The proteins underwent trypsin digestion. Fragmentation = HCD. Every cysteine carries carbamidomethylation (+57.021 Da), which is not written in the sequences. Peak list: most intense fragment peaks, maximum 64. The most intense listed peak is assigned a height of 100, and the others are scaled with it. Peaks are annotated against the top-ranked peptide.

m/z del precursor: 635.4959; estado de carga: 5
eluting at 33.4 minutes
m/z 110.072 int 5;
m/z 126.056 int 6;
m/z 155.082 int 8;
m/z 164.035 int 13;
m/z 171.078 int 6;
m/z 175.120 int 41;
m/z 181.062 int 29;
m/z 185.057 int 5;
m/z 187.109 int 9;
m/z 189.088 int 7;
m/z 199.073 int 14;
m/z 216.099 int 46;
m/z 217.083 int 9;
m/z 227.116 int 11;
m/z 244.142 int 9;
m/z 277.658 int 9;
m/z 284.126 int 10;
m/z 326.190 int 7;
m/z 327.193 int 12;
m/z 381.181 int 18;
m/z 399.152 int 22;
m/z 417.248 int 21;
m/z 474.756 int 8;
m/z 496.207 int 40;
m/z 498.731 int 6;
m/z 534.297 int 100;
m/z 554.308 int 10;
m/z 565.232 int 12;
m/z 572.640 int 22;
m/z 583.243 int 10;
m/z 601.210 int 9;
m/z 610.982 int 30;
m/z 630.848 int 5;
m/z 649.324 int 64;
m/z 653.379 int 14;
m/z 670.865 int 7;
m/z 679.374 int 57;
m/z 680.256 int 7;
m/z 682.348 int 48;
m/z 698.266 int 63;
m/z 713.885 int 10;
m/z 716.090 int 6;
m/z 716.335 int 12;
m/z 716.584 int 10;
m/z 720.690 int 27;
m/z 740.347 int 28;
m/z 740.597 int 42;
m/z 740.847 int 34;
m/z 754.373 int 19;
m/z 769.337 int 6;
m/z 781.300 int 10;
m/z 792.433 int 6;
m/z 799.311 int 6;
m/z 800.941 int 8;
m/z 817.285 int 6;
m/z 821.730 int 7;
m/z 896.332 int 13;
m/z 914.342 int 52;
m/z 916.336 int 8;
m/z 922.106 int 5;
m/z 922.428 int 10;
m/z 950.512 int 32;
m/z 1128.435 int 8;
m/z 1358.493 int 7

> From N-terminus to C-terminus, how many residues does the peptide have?
Residue count: 29.

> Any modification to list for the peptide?
Nope.

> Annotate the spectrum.
175.120 = y1, 417.248 = y3, 554.308 = y4, 277.658 = y4^2, 653.379 = y5, 327.193 = y5^2, 950.512 = y8, 630.848 = y11^2, 679.374 = y12^2, 800.941 = y14^2, 534.297 = y14^3, 572.640 = y15^3, 610.982 = y16^3, 649.324 = y17^3, 682.348 = y18^3, 720.690 = y19^3, 754.373 = y20^3, 821.730 = y22^3, 216.099 = b2, 670.865 = y12-NH3^2, 792.433 = y14-NH3^2, 199.073 = b2-NH3, 781.300 = b8-NH3, 896.332 = b9-NH3, 155.082 = PG internal, 189.088 = DT-CO internal, 217.083 = DT internal, 244.142 = SR internal, 284.126 = PGE internal, 381.181 = PPGE internal, 399.152 = PGED internal, 496.207 = PPGED internal, 583.243 = PPGEDS internal, 601.210 = PGEDSD internal, 110.072 = imm(H)

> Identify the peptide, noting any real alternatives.
SQPPGEDSDTDVDDDSRPPGRPAEVHLER
Conf.: confident, 99%
Not ruled out: none

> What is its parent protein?
Mediator of DNA damage checkpoint protein 1 (MDC1, Q14676), residues 292 to 320.

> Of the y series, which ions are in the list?
y1, y3, y4, y5, y8, y11, y12, y14, y15, y16, y17, y18, y19, y20 and y22.

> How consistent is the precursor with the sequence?
Error in ppm: +4.3 (calculated m/z 635.4931).

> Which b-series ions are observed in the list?
b2.